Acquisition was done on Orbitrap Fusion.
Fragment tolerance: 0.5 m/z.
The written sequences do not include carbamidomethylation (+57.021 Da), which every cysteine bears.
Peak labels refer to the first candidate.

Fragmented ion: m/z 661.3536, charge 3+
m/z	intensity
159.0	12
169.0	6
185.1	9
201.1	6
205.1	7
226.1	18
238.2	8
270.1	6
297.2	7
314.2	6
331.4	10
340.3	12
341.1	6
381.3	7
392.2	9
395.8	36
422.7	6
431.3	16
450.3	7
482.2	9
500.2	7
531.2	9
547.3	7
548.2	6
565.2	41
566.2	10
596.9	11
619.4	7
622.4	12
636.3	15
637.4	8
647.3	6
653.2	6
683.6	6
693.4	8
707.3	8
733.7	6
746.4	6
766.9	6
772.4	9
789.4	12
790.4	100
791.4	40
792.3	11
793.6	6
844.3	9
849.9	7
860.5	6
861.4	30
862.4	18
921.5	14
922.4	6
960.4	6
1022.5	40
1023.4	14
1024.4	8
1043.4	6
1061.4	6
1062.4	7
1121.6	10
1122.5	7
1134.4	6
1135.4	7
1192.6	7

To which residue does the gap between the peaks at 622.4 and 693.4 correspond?
The gap is 71.0, which matches alanine (A), residue mass 71.0.

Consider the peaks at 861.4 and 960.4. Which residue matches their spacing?
The match is valine (V): gap 99.0, residue mass 99.1.

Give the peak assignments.
y3 392.2 | y5 622.4 | y6 693.4 | y7 790.4 | y8 921.5 | y9 1022.5 | y10 1121.6 | y14^2+ 766.9 | b4 450.3 | b4^2+ 226.1 | b5 565.2 | b8 861.4 | b8^2+ 431.3 | b9 960.4 | b10 1061.4 | b10^2+ 531.2 | b5-H2O 547.3 | b8-NH3 844.3 | b10-H2O 1043.4 | b12-H2O^2+ 636.3 | b7^2+ or y7^2+ 395.8 | y11^2+ or b11^2+ 596.9 | y7-H2O or b7-H2O 772.4 | b5 iso1 566.2 | y7 iso1 791.4 | b8 iso1 862.4 | y8 iso1 922.4 | y9 iso1 1023.4 | y10 iso1 1122.5

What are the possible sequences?
K(+8)QNADPQAVTMPATETK(+8)K(+8), probability 0.99

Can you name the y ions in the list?
y3, y5, y6, y7, y8, y9, y10 and y14.

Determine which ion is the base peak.
m/z 790.4 is labelled y7, which refers to the last 7 residues (PATETKK), charge 1+.